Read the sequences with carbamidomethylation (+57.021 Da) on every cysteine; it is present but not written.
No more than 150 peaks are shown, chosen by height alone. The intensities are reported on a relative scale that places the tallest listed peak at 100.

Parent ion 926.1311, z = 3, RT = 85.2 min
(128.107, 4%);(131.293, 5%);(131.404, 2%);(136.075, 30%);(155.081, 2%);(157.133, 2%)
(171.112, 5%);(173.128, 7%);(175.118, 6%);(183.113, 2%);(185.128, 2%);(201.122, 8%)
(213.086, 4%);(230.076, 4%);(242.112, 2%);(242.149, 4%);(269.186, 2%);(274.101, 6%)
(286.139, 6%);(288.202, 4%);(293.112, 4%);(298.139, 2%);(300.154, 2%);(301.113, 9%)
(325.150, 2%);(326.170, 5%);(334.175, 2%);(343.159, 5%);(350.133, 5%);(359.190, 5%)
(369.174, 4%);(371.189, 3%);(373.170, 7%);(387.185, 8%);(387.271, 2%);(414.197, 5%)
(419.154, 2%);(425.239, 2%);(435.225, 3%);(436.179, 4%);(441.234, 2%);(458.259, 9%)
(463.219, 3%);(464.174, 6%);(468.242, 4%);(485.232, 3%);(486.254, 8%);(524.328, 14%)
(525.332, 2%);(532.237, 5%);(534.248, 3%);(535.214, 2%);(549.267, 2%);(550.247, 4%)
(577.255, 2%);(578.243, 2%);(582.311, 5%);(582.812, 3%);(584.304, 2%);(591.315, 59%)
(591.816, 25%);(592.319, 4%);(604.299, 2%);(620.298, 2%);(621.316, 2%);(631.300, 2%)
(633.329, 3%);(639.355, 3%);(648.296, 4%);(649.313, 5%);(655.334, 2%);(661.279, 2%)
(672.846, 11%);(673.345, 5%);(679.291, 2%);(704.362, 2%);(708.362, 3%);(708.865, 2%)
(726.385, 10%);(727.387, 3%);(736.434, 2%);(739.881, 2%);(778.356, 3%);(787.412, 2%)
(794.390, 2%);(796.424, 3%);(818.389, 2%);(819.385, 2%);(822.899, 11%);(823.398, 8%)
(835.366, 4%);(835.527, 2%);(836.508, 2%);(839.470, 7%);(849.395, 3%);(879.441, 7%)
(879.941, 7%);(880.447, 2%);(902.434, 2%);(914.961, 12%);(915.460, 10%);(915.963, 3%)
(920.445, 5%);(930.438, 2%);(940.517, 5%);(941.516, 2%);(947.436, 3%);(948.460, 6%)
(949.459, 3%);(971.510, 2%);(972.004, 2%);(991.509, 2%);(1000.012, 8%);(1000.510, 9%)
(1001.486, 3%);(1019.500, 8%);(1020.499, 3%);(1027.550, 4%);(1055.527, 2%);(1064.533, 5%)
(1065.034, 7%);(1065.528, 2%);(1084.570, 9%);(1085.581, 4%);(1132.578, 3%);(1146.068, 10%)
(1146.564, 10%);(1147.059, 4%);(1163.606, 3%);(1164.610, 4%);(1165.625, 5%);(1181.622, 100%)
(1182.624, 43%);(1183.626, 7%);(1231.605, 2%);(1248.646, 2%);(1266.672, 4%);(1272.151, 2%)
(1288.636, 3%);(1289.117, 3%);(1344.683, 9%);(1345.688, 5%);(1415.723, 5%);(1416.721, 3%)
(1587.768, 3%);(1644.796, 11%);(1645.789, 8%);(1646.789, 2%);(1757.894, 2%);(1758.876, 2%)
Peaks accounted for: y1 175.12, y2 288.20, y3 387.27, y4 524.33, y5 639.36, y6 726.39, y7 839.47, y8 940.52, y9 1027.55, y10 1084.57, y11 1181.62, y11++ 591.32, y12 1344.68, y12++ 672.85, y13 1415.72, y13++ 708.36, y15 1587.77, y15++ 794.39, y16 1644.80, y16++ 822.90, y17++ 879.44, y18++ 914.96, y19++ 971.51, y20++ 1000.01, y21++ 1064.53, y22++ 1146.07, y25++ 1288.64, b2 201.12, b4 373.17, b5 486.25, b6 649.31, b7 778.36, b9 948.46, b10 1019.50, b11 1132.58, y11-H2O 1163.61, y11-H2O++ 582.31, y21-H2O++ 1055.53, b2-H2O 183.11, b3-H2O 298.14, b5-H2O 468.24, b6-H2O 631.30, b10-H2O 1001.49, a2 173.13, a5 458.26, a10 991.51, prec-NH3+++ 920.45, int PG 155.08, int IA-CO 157.13, int GL 171.11, int IA 185.13, int GGD 230.08, int PGS 242.11, int GIA 242.15, int TDG 274.10, int DGL 286.14, int YE 293.11, int EGI 300.15, int GGDA 301.11, int GLY 334.18, int IGGD 343.16, int YEG 350.13, int GSTL 359.19, int EGIA 371.19, int TDGL 387.19, int GLYE 463.22, imm Y 136.08, y4 iso1 525.33, y11-H2O++ iso1 582.81, y11++ iso1 591.82, y11++ iso2 592.32, y12++ iso1 673.35, y13++ iso1 708.87, y6 iso1 727.39, y16++ iso1 823.40, y17++ iso1 879.94, y17++ iso2 880.45, y18++ iso1 915.46, y18++ iso2 915.96, y8 iso1 941.52, b9 iso1 949.46, y19++ iso1 972.00, y20++ iso1 1000.51, b10 iso1 1020.50, y21++ iso1 1065.03, y21++ iso2 1065.53, y10 iso1 1085.58, y22++ iso1 1146.56, y22++ iso2 1147.06, y11-H2O iso1 1164.61, y11 iso1 1182.62, y11 iso2 1183.63, y12 iso1 1345.69, y13 iso1 1416.72, y16 iso1 1645.79, y16 iso2 1646.79
Shortlist:
1) VTDGLYEGIAIGGDAYPGSTLSDHVLR	0.99
Error: -0.0 ppm
Intensity explained: 82%
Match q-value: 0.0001
Observed mass: 2775.371 Da
Order taken from the database: V1-T2, D3-G4, G13-D14

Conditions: Organism(s): Marchantia polymorpha. The sample: run type: fraction series; material: thallus with rhizoids; pooled conditions: Tak-1, Tak-2, Mpfer-1, Mpmri-1; extract: strong cation exchange fractionation; fraction: SCX fraction 7. The protease used was trypsin. Spectra were acquired by HCD fragmentation; the instrument was Q Exactive Plus.